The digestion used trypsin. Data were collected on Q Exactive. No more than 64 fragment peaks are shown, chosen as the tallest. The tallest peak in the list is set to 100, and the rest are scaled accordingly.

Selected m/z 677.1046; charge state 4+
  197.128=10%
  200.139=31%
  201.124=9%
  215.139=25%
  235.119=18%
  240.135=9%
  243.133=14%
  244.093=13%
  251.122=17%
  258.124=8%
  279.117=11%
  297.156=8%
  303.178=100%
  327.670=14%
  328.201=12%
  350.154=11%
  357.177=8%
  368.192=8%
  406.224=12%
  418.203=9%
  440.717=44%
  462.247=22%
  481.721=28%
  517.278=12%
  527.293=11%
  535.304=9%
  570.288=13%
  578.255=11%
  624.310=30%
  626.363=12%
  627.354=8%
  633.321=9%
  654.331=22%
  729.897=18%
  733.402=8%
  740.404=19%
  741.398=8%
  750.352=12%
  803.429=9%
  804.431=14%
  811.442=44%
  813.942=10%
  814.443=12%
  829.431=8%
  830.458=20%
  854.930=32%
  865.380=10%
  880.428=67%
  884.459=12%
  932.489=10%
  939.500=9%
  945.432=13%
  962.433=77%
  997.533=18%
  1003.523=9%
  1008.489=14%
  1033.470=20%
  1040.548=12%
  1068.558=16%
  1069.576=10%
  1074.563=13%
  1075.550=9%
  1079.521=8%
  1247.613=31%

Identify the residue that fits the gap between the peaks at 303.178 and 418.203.
The spacing comes out at 115.025. That corresponds to aspartate (D), residue mass 115.027.

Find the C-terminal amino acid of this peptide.
The residue is arginine (R).

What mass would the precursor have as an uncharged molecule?
Multiplying (m/z − 1.00728) by 4 gives a neutral mass of 2704.389 Da.

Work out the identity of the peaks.
y2 (303.178) | y3 (418.203) | y4 (517.278) | y5 (654.331) | y5²⁺ (327.670) | y7 (880.428) | y7²⁺ (440.717) | y9 (1008.489) | y10 (1079.521) | y12 (1247.613) | y12²⁺ (624.310) | y17²⁺ (854.930) | y17³⁺ (570.288) | y21²⁺ (1075.550) | b2 (200.139) | b3 (328.201) | b6 (627.354) | b8 (884.459) | b14²⁺ (729.897) | b16²⁺ (813.942) | int VP (197.128) | int PH (235.119) | int PAA (240.135) | int QD (244.093) | int AW (258.124) | int PAAG (297.156) | int QDL (357.177) | int PAAGA (368.192) | int PHAGV (462.247) | int PEHVD (578.255) | b16²⁺ isotope (814.443)

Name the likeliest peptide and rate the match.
{"AKQDLAAWLPHAGVPAAGAPEHVDQR": "99%"}
Probably mixed in: RADALVNAWAPDQENFGR (3+, m/z 677.33): b5 (527.293) | b6 (626.363) | b7 (740.404) | y6 (750.352) | b8 (811.442) | y7 (865.380) | y8 (962.433) | y9 (1033.470) | b10 (1068.558)